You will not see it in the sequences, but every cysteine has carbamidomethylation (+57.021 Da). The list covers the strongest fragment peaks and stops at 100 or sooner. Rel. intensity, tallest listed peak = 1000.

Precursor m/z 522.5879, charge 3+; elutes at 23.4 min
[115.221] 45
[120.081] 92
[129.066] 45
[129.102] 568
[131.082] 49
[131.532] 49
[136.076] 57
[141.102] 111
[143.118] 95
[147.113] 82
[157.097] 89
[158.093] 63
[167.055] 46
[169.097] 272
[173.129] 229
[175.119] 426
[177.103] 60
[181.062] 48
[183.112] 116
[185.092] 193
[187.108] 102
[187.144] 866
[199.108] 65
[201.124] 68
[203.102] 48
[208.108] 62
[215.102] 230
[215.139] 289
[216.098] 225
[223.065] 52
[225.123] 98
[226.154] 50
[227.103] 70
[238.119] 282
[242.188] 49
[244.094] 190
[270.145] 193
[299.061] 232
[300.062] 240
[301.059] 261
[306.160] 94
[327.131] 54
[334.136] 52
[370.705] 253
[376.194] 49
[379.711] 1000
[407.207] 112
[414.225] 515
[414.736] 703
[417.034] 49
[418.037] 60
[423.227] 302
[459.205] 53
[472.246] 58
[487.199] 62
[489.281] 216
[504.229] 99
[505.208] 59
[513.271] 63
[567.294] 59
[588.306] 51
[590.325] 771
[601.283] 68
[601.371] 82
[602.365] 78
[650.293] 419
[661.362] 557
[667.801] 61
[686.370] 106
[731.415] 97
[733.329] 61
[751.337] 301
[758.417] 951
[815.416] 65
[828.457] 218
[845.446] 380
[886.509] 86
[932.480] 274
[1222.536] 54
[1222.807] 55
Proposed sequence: TLKVDEETENTMR
Posterior probability: 99%
Modified residues: none
Calculated monoisotopic mass: 1564.7403 Da
Mass error: +1.0 ppm
Cleavages seen: 8 of 12
Protein match: Collagen alpha-1(XII) chain (COL12A1, Q99715)
Residues: 1001-1013
Protein's organism: Homo sapiens
Interpreted peaks: 158.09 = y1-NH3 | 175.12 = y1 | 187.14 = a2 | 215.14 = b2 | 306.16 = y2 | 407.21 = y3 | 504.23 = y4-NH3 | 505.21 = y8^2+ | 650.29 = y5 | 667.80 = y11-NH3^2+ | 686.37 = b6 | 733.33 = y6-H2O | 751.34 = y6 | 815.42 = b7
Another precursor seems to contribute: LSSPATLNSR (2+), giving 201.12 = b2 | 376.19 = y3 | 489.28 = y4 | 590.33 = y5 | 661.36 = y6 | 758.42 = y7 | 845.45 = y8 | 932.48 = y9

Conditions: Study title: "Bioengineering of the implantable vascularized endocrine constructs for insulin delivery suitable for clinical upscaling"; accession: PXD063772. Organism of origin: Homo sapiens. Proteolytic enzyme: trypsin. Spectra from Q Exactive.